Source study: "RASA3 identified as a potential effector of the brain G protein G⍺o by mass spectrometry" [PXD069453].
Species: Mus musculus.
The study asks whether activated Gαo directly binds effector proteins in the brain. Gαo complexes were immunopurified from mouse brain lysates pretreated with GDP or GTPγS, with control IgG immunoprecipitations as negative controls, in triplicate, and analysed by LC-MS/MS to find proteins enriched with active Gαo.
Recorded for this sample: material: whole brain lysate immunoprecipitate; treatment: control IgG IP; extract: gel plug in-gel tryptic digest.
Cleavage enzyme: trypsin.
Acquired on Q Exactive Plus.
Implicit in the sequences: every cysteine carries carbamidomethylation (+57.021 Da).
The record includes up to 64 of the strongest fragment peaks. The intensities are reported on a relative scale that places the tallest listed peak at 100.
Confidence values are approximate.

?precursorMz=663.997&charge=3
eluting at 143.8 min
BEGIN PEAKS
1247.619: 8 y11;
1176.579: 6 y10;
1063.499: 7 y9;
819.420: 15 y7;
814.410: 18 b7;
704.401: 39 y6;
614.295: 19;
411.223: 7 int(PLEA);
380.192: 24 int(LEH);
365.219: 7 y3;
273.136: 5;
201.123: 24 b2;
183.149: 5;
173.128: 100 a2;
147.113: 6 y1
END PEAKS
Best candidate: TVLEHYALEDDPLEAFK
P(correct): 99%
Molecular formula: C91H136N20O30; Monoisotopic mass: 1988.9731 Da; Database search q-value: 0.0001; Protein match: Mitochondrial import inner membrane translocase subunit TIM50 (Timm50, Q9D880); Species: Mus musculus; Measured neutral mass: 1988.969 Da; Residues whose order the peaks leave open: T1-V2, L3-Y6, E9-D10, P12-E14, A15-F16